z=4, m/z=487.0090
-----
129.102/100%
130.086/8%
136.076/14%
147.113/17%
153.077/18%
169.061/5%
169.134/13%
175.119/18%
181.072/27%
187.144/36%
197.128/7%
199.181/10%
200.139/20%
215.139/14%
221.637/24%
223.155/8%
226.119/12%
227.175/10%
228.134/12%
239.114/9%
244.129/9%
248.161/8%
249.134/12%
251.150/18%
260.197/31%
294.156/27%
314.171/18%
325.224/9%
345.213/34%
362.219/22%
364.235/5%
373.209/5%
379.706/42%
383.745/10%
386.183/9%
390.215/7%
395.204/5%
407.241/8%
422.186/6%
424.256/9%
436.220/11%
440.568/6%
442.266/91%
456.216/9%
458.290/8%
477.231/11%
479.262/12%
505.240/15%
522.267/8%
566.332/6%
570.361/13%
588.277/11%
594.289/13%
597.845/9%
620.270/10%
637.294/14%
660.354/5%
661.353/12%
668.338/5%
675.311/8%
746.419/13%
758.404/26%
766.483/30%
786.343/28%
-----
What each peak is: 129.102 = y1-H2O+, 130.086 = y1-NH3+, 147.113 = y1+, 153.077 = a1+, 181.072 = b1+, 221.637 = y4++, 248.161 = y2+, 294.156 = b2+, 325.224 = KPV internal, 345.213 = y3+, 383.745 = y7++, 407.241 = b3+, 424.256 = y4-H2O+, 442.266 = y4+, 522.267 = b4+, 570.361 = y5+, 597.845 = y11++, 637.294 = b5+, 766.483 = y7+
Interpretation: (carb)-HLLDDNGQDKPVKPPTK [99%]
Mods: carbamylation on the N-terminus | Molecular formula: C84H137N25O28 | Monoisotopic mass: 1944.0065 Da | Error: +0.2 ppm | Share of listed intensity explained: 44% | Bonds covered: 12 of 16 | Observed mass: 1944.007 Da

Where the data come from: Sample source (organism): Homo sapiens. Sample conditions: clinical group: histologically normal; time: adult; material: monocytes; extract: basic reversed-phase peptide fractionation; method: basic reversed-phase fractionation, LTQ Orbitrap Elite; fraction: 20. The enzyme used for digestion was trypsin. Fragmented using HCD.